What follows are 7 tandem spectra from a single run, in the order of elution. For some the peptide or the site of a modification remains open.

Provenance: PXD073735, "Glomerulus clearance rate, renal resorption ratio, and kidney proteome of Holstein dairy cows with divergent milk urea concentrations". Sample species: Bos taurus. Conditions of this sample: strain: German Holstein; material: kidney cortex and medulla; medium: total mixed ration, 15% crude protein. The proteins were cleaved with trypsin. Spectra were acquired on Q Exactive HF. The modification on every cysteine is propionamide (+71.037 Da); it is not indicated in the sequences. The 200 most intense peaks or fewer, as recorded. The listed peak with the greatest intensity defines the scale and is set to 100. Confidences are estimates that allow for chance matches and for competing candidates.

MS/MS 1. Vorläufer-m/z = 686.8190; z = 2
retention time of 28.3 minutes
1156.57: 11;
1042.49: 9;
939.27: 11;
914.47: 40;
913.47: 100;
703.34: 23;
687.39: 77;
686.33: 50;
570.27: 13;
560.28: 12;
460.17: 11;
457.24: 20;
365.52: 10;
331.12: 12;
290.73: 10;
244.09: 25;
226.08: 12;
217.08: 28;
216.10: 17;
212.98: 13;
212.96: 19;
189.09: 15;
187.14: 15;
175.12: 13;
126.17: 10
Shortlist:
* SENEPIE[Methyl]NEAAR	85%
PTMs: methylation on E7 | Molecular formula: C55H89N17O24
Labelled peaks:
ion	m/z
y1	175.12
a2	189.09
internal EN-CO	216.10
b2	217.08
internal EN-H2O	226.08
internal EN	244.09
b3	331.12
y8++	457.24
b4	460.17
y5	560.28
y10-NH3++	570.27
y6	703.34
y8	913.47
y8 M+1	914.47
y10	1156.57

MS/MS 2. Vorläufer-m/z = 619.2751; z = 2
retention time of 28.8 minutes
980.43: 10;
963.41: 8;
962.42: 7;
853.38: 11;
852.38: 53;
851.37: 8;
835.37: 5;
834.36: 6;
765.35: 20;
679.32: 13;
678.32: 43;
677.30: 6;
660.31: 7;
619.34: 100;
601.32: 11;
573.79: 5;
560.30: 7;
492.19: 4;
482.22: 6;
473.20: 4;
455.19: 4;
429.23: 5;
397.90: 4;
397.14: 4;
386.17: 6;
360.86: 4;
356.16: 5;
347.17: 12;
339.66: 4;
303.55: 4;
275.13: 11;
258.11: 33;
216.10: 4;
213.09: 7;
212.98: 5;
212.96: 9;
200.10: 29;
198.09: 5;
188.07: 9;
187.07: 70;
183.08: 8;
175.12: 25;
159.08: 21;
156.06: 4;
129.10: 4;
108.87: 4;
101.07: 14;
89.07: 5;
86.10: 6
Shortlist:
* DAAQSSP[Oxidation]AFGDR	70%
Labelled peaks:
ion	m/z
imm. Q	101.07
a2	159.08
y1	175.12
b2	187.07
b2 M+1	188.07
internal QS-H2O	198.09
internal AQ	200.10
internal QS	216.10
b3	258.11
y6++	339.66
y3	347.17
b4	386.17
b5-H2O	455.19
b5	473.20
y6-H2O	660.31
y6	678.32
y6 M+1	679.32
y7	765.35
y8-H2O	834.36
y8	852.38
y8 M+1	853.38
y9-H2O	962.42
y9-NH3	963.41
y9	980.43

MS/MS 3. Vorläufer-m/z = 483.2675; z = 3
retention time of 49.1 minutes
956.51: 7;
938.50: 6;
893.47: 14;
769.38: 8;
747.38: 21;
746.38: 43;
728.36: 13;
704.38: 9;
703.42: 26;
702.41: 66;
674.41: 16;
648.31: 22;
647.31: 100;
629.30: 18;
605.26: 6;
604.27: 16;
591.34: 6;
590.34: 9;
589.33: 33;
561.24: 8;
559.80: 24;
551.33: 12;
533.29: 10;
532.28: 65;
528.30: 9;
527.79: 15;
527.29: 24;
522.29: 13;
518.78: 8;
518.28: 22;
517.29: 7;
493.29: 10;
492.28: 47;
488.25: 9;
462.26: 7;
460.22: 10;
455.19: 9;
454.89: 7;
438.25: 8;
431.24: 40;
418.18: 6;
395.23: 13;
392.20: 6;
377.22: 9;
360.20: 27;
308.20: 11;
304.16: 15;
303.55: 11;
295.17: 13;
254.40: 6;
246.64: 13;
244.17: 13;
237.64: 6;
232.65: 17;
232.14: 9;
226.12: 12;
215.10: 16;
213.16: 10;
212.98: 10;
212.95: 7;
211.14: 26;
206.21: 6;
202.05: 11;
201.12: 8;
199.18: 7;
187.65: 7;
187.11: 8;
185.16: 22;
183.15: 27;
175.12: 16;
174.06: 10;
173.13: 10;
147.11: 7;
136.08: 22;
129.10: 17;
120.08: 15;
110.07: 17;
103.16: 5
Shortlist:
* LPPSPPIVDTAQGR	98%
PTMs: none | Molecular formula: C64H106N18O20 | Source protein: Carboxylic ester hydrolase (BREH1, F6RL89)
Labelled peaks:
ion	m/z
y1	175.12
a2	183.15
internal IV-CO	185.16
internal VD-CO	187.11
b2	211.14
internal IV	213.16
internal VD	215.10
y2	232.14
b3	308.20
y3	360.20
b4-H2O	377.22
b4	395.23
y4	431.24
b5	492.28
b5 M+1	493.29
y10-H2O++	518.28
y10-H2O++ M+1	518.78
y10++	527.29
y10++ M+1	527.79
y5	532.28
y5 M+1	533.29
b6	589.33
b6 M+1	590.34
y6-H2O	629.30
y6	647.31
y6 M+1	648.31
b7	702.41
b7 M+1	703.42
y7-H2O	728.36
y7	746.38
y7 M+1	747.38
y9-H2O	938.50
y9	956.51

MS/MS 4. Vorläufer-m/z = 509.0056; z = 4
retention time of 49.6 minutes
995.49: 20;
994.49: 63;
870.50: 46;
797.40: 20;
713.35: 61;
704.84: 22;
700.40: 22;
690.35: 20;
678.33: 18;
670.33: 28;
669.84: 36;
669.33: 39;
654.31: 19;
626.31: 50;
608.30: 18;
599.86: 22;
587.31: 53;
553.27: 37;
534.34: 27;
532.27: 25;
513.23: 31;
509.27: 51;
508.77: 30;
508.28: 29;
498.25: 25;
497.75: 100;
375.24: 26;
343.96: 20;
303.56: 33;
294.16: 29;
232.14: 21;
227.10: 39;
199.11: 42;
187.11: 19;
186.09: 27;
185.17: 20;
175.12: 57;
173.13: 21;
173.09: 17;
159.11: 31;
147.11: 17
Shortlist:
* GPTEQLVSPEPEVHDIER selected as M+1	90%
PTMs: none | Molecular formula: C87H138N24O32 | Source protein: Protein phosphatase 1A (PPM1A, O62829)
Labelled peaks:
ion	m/z
y1	175.12
y8++	497.75
y8++ M+1	498.25
b5	513.23
y4	532.27
y9-H2O++	553.27
b6-H2O	608.30
b6	626.31
y11++	654.31
y5	669.33
y5 M+1	670.33
y8	994.49
y8 M+1	995.49

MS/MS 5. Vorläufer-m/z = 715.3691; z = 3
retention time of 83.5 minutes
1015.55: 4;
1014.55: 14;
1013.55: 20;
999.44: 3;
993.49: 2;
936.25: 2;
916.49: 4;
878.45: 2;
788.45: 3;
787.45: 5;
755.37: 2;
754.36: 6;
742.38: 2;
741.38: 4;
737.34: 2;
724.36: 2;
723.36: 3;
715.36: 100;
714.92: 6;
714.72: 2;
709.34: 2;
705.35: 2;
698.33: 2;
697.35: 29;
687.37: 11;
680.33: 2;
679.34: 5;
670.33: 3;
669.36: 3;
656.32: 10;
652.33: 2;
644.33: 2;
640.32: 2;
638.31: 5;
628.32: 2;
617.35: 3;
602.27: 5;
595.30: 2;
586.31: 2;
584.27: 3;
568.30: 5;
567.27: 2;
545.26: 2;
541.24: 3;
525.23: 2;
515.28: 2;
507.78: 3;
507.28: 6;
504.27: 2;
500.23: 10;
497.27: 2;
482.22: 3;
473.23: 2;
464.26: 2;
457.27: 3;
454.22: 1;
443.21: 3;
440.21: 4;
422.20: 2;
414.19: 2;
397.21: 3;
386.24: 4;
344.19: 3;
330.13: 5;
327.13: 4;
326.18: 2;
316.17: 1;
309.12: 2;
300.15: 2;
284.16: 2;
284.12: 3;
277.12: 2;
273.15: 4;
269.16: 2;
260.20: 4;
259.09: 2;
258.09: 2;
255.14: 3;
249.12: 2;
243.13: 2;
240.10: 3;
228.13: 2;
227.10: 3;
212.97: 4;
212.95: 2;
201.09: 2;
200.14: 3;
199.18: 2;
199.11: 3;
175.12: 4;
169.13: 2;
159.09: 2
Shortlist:
* EQSLPSVMGSIPEGILEDIK selected as M+2	90%
PTMs: none | Molecular formula: C93H156N22O33S | Source protein: Actin-related protein 10 (ACTR10, Q3ZBD2)
Labelled peaks:
ion	m/z
b2-H2O	240.10
y2	260.20
internal PEG	284.12
internal PSV	284.16
internal EGI	300.15
b3-H2O	327.13
internal IPEG	397.21
b4-H2O	440.21
y4	504.27
y9++	507.28
y9++ M+1	507.78
y5	617.35
b7-H2O	723.36
b7-H2O M+1	724.36
b7	741.38
b7 M+1	742.38
y7	787.45
y8	916.49
b10-NH3	999.44
y9	1013.55
y9 M+1	1014.55
y9 M+2	1015.55

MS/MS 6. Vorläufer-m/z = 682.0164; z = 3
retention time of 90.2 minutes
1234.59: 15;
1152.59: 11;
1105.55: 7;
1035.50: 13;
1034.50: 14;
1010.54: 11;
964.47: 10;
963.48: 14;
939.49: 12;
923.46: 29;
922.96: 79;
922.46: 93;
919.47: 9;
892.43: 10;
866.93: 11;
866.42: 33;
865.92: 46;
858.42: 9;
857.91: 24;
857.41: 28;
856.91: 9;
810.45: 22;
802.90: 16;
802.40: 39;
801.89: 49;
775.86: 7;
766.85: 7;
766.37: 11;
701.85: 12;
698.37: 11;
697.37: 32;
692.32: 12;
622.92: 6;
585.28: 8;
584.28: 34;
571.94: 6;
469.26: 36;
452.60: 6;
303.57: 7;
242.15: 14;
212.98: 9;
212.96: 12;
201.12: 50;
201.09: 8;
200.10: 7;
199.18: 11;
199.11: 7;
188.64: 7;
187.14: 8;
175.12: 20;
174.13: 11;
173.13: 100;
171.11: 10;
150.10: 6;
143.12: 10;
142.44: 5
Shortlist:
* TVIQAEIDAAAELIDFFR, carrying a sodium ion in place of a proton (+21.982 Da) at an undetermined site	90%
Source protein: Delta-1-pyrroline-5-carboxylate dehydrogenase, mitochondrial (ALDH4A1, A7YWE4)
Labelled peaks:
ion	m/z
a2	173.13
a2 M+1	174.13
y1	175.12
internal QA	200.10
internal AE	201.09
b2	201.12
internal IQ	242.15
y3	469.26
y4	584.28
y4 M+1	585.28
y5	697.37
y5 M+1	698.37
y12++	701.85
y13++	766.37
y14++	801.89
y14++ M+1	802.40
y14++ M+2	802.90
y6	810.45
y15-H2O++	856.91
y15-NH3++	857.41
y15-NH3++ M+1	857.91
y15-NH3++ M+2	858.42
y15++	865.92
y15++ M+1	866.42
y15++ M+2	866.93
b8	892.43
y16++	922.46
y16++ M+1	922.96
y16++ M+2	923.46
y7	939.49
b9	963.48
b9 M+1	964.47
y8	1010.54
b10	1034.50
b10 M+1	1035.50
b11	1105.55
y10	1152.59
b12	1234.59

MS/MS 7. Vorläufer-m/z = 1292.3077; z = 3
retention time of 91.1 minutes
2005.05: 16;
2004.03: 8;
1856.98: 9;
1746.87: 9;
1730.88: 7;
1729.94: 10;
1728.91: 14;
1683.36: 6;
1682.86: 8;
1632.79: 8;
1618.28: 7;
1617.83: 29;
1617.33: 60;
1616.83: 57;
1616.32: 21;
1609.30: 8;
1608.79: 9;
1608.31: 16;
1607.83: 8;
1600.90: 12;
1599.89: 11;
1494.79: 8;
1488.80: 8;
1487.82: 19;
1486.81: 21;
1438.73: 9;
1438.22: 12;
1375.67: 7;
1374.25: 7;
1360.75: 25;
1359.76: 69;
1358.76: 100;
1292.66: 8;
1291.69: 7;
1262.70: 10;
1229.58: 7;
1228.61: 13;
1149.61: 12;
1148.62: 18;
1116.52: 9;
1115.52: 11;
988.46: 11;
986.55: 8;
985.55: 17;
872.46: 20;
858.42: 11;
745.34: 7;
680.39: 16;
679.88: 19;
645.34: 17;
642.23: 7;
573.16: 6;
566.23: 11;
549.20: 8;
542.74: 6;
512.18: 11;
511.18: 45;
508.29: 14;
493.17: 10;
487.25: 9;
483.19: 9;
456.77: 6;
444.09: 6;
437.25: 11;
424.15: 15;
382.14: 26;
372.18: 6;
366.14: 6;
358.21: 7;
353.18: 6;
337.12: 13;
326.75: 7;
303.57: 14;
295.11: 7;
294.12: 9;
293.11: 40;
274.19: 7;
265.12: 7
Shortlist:
* SMYEMPFLEEELEQLFQ[Deamidated]ELQPLYLNLHAYVR selected as M+1	50%
* SMYEMPFLEEELEQ[Deamidated]LFQELQPLYLNLHAYVR selected as M+1	35%
* SMYEMPFLEEELEQLFQELQPLYLNLHAYVR selected as M+2	5%
Deamidation and a 13C precursor both add about 1 Da.
Source protein: Angiotensin-converting enzyme (ACE, P12820)
Labelled peaks, assuming the first:
ion	m/z
internal YE-CO	265.12
y2	274.19
internal YE	293.11
internal YE M+1	294.12
internal MY	295.11
internal PFL	358.21
internal LEE	372.18
b3	382.14
internal MYE	424.15
y3	437.25
a4	483.19
internal PFLE	487.25
b4-H2O	493.17
y4	508.29
b4	511.18
b4 M+1	512.18
b5	642.23
y5	645.34
y11++	679.88
internal PFLEEE	745.34
y7	872.46
y8	985.55
y8 M+1	986.55
y9	1148.62
y9 M+1	1149.61
y11	1358.76
y11 M+1	1359.76
y23++	1438.22
y23++ M+1	1438.73
y12	1486.81
y12 M+1	1487.82
y24++	1494.79
y13	1599.89
y13 M+1	1600.90
y26-H2O++	1607.83
y26-NH3++	1608.31
y26++	1616.83
y26++ M+1	1617.33
y26++ M+2	1617.83
y14	1728.91
y28++	1746.87
y16	2005.05